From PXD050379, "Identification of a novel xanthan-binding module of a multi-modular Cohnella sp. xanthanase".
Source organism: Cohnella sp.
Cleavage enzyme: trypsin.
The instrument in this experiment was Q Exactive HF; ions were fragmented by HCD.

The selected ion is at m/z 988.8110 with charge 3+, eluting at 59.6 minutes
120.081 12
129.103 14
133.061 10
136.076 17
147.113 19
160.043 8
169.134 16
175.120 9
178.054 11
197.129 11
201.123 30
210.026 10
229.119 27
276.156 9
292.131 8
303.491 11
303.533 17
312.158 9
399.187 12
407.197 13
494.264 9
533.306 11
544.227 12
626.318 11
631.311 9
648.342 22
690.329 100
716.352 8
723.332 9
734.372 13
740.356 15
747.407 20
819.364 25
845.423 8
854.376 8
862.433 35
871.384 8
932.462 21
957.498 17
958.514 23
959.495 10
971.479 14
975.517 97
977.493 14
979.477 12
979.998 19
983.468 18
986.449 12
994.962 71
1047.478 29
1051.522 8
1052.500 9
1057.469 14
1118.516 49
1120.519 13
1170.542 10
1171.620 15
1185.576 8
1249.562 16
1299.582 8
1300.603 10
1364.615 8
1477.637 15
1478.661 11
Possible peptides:
#1 DIVDKYQIPIDSINTMADLEPWMEK: 90%
Precursor error: -6.2 ppm; Share of listed intensity explained: 48%; Cleavages seen: 12 of 24; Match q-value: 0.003
Fragment assignments:
- 147.113: y1+
- 276.156: y2+
- 407.197: y3+
- 690.329: y5+
- 932.462: y7+
- 1047.478: y8+
- 1118.516: y9+
- 1249.562: y10+
- 229.119: b2+
- 734.372: b6+
- 862.433: b7+
- 975.517: b8+
- 959.495: b17++
- 129.103: y1-H2O+
- 957.498: b8-H2O+
- 201.123: a2+
- 292.131: internal-YQ
- 533.306: internal-KYQI
- 544.227: internal-EPWM
- 136.076: imm. Y